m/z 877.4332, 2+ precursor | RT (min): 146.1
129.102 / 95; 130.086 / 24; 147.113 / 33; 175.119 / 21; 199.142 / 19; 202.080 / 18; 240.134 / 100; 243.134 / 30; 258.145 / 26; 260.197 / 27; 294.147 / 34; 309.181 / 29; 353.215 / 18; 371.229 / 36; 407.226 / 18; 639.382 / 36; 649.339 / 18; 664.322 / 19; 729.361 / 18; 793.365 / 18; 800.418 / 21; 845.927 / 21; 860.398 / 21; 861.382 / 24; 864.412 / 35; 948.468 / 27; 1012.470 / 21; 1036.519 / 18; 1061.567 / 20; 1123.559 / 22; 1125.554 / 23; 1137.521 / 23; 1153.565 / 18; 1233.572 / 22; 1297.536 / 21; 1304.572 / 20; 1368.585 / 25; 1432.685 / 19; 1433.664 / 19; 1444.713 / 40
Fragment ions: b2-H2O 240.134, y1-H2O 129.102, b3 371.229, y1 147.113, y2 260.197, y8-CH4SO 948.468, b2 258.145, y1-NH3 130.086, y9 1125.554, y8 1012.470, b3-H2O 353.215
Match: EKLEELTM(+15.99)DM(+15.99)EILK (0.90)
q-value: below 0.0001
Residues the ladder does not order: E1-K2, T7-I12

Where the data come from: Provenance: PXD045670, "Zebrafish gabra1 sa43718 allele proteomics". The sample was prepared from Danio rerio. The sample: material: whole brain homogenate. Enzymatic digestion was performed using trypsin. For these measurements the instrument was Q Exactive.